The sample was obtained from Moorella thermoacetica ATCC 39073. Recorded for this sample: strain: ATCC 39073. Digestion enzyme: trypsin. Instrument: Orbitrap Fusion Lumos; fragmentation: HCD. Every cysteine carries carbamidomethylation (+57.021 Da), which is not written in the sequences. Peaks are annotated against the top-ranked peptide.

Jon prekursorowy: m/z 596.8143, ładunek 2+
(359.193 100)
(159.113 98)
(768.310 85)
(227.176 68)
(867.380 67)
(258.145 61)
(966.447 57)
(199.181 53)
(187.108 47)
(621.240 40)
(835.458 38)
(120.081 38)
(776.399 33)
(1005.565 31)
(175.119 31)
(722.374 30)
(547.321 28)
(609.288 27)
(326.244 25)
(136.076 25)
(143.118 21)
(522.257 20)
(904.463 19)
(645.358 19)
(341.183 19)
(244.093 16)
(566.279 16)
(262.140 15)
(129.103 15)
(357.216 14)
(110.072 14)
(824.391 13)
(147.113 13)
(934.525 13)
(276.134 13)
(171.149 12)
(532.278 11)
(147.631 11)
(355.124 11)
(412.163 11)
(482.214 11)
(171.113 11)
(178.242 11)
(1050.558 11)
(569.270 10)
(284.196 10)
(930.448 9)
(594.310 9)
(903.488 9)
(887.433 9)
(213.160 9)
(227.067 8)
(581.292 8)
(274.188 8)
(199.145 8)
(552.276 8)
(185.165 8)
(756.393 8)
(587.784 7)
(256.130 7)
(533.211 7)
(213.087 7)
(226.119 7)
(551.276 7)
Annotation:
| m/z | ion |
|---|---|
| 120.081 | F immonium |
| 175.119 | y1 |
| 199.181 | a2 |
| 227.176 | b2 |
| 326.244 | b3 |
| 621.240 | y6 |
| 768.310 | y7 |
| 867.380 | y8 |
| 966.447 | y9 |
Shortlist:
1. LLVVFGCGGDR, probability 0.99
PTMs: only the fixed ones | Calculated mass: 1191.6070 Da | Share of listed intensity explained: 31% | Bonds covered: 5 of 10 | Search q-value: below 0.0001 | Residues the ladder does not order: G6-D10
Another precursor seems to contribute: SVAVLLSYPDK (2+, m/z 596.33): y1 147.113, b2 187.108, b3 258.145, y2 262.140, b4 357.216, y3 359.193, y4 522.257, y5 609.288, y6 722.374, y7 835.458, y8 934.525, y9 1005.565